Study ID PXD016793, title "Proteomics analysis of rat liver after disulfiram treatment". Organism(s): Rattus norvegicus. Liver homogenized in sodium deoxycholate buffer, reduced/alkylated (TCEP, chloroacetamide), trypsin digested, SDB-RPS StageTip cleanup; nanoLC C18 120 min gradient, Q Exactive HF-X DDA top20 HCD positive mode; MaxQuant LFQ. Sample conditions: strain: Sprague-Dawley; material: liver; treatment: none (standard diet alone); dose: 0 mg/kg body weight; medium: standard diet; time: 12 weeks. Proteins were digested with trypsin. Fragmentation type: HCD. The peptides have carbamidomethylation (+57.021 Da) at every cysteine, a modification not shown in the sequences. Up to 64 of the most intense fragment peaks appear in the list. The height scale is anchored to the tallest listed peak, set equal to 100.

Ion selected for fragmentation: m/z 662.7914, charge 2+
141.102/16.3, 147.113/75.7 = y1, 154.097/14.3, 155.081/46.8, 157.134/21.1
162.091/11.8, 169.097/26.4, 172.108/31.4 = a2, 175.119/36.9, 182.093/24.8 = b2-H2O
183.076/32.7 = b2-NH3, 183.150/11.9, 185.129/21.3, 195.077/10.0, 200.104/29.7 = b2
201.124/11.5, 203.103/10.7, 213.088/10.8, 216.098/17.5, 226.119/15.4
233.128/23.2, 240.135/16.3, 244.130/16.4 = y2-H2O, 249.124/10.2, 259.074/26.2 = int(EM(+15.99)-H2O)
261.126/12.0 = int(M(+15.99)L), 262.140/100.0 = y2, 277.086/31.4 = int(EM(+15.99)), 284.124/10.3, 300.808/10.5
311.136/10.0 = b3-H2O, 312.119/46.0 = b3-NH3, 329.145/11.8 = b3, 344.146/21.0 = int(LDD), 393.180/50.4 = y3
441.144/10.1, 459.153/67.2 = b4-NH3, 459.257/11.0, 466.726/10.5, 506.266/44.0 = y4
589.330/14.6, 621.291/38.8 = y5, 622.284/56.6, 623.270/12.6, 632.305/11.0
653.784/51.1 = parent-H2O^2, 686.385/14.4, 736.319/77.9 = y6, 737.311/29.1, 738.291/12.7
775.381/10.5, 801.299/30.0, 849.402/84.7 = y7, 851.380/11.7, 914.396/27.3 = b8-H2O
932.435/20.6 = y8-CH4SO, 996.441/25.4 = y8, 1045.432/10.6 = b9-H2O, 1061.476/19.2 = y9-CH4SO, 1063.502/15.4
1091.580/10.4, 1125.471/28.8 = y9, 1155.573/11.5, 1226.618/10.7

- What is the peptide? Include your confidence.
  QAEM(+15.99)LDDLMDK
Confidence: 99%

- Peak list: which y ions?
  y1, y2, y3, y4, y5, y6, y7, y8 and y9.

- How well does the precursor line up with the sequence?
  m/z (calc) = 662.7916; error = -0.3 ppm.

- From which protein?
  Adenylate kinase 2, mitochondrial (Ak2, P29410), residues 107 to 117.